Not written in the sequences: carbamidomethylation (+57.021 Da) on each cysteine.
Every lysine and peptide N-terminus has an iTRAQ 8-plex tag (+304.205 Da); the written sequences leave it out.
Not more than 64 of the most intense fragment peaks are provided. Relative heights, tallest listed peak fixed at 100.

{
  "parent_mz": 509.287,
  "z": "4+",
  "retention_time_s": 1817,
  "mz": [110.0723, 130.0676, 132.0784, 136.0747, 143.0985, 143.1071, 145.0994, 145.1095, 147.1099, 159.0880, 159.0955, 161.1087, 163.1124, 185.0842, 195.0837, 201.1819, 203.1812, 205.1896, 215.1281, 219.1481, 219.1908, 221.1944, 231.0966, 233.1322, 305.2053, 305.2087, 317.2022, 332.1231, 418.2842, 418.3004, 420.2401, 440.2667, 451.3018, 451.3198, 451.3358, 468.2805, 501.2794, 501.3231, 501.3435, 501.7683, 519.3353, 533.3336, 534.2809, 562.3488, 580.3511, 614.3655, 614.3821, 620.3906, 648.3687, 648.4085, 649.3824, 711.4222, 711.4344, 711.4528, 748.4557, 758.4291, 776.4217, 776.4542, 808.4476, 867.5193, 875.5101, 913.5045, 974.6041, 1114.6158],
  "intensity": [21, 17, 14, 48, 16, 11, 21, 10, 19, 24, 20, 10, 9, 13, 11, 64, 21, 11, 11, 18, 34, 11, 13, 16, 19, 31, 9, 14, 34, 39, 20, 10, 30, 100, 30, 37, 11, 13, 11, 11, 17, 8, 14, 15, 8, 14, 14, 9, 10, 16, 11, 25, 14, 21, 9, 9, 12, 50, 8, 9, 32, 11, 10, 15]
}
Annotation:
* 451.3198 = y1 +K
* 614.3821 = y2 +Y
* 711.4344 = y3 +P
* 913.5045 = y5 +SD
* 418.3004 = b1 +L
* 519.3353 = b2 +T
* 776.4542 = b4 +EQ
* 875.5101 = b5 +V
* 808.4476 = y4-H2O
* 501.3435 = b2-H2O
* 758.4291 = b4-H2O
* 620.3906 = a3
* 748.4557 = a4
* 136.0747 = imm(Y)
Plausible peptides:
1) LTEQVVFSDPYK	almost certain
Modifications: only the fixed ones | Molecular formula: C80[13C]14H148N20[15N]2O27 | Cleavages seen: 8 of 11 | Neutral mass: 2033.119 Da

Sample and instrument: This sample is of Arachis hypogaea origin. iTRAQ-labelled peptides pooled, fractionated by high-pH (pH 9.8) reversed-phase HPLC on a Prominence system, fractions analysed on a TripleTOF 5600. Recorded for this sample: run type: fraction series; material: shell; extract: high-pH reversed-phase peptide fraction; itraq channels: mixed treatment conditions. Proteins were digested with trypsin. Spectra were acquired on TripleTOF 5600.